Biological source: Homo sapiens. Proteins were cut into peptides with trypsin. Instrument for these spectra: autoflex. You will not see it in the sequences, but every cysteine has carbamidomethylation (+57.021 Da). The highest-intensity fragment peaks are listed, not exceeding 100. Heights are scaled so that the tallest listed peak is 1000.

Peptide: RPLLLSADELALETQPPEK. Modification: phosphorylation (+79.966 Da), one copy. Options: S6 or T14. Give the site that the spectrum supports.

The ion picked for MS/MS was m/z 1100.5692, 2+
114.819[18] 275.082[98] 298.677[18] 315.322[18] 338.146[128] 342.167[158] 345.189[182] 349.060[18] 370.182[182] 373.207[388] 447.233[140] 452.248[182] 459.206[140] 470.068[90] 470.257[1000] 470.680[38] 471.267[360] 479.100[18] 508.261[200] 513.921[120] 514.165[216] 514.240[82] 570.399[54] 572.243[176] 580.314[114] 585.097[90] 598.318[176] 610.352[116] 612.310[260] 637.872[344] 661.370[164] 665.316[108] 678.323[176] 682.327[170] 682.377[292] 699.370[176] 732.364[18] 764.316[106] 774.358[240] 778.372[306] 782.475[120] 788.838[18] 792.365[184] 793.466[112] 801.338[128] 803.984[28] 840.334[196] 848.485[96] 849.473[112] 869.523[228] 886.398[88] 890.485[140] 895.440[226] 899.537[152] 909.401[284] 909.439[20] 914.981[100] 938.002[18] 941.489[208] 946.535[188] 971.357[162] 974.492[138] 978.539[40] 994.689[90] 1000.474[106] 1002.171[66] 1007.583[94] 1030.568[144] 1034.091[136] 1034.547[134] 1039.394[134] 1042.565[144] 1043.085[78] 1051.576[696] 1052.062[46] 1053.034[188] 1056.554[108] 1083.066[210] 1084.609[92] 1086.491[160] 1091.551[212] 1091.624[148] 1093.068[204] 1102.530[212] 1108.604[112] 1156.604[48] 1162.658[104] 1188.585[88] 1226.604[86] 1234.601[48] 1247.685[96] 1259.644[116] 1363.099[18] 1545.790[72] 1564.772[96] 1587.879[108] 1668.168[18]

For y6 at 699.370, y8 at 941.489 and b11 at 1259.644, S6 gives a match and placement on T14 gives none. RPLLLS[Phospho]ADELALETQPPEK, modified at S6.

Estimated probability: 99%
Assignments:
470.257	y4
1051.576	prec-H3PO4(2+)
373.207	y3
637.872	b12-H3PO4(2+)
1091.551	prec-H2O(2+)
941.489	y8
452.248	y4-H2O
598.318	y5
699.370	y6
682.327	y6-NH3
1259.644	b11
580.314	y5-H2O
1108.604	y10-NH3
848.485	b8-H3PO4
1188.585	b10
978.539	b18-H3PO4(2+)